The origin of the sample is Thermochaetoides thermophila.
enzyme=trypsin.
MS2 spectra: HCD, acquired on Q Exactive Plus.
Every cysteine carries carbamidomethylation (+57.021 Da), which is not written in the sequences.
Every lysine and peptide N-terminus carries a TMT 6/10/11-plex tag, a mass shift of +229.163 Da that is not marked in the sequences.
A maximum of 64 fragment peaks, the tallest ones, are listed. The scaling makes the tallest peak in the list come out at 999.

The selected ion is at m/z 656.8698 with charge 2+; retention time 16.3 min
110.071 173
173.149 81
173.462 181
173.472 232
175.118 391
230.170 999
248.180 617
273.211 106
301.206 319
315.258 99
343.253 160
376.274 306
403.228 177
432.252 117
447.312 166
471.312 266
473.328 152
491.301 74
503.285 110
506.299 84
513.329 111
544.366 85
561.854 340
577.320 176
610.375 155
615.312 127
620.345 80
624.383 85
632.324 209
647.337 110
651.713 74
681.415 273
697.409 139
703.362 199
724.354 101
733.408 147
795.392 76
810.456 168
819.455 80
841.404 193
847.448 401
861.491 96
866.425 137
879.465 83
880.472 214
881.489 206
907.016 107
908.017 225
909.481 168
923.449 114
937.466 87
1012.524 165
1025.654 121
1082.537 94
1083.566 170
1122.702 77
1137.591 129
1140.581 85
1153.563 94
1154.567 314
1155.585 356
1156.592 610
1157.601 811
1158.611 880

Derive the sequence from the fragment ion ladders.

The precursor, m/z 656.8698 with charge state 2+, has neutral mass 1311.725 Da.

y series read C-terminus first; origin at water plus a proton (19.018):
y1 376.274: +357.256 = K(+229.16)
y2 447.312: +71.038 = A
y3 610.375: +163.063 = Y
y4 681.415: +71.040 = A
y5 810.456: +129.041 = E
y6 881.489: +71.033 = A
y7 1012.524: +131.035 = M
From the last y ion up to MH+: 300.21 = A with the terminal +229.16

Start at 1.007 (a proton) and follow the b series from the N-terminus:
b1 301.206: +300.199 = A with the terminal +229.16
b2 432.252: +131.046 = M
b3 503.285: +71.033 = A
b4 632.324: +129.039 = E
b5 703.362: +71.038 = A
b6 866.425: +163.063 = Y
b7 937.466: +71.041 = A
Spacing between the final b ion and MH+ minus water: 357.26 = K(+229.16)

Result: AMAEAYAK, 1311.726 Da (calculated).

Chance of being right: 99%
Peak labels: 376.274: y1+, 447.312: y2+, 610.375: y3+, 681.415: y4+, 810.456: y5+, 881.489: y6+, 1012.524: y7+, 301.206: b1+, 432.252: b2+, 503.285: b3+, 632.324: b4+, 703.362: b5+, 866.425: b6+, 937.466: b7+, 273.211: a1+, 230.170: tag ion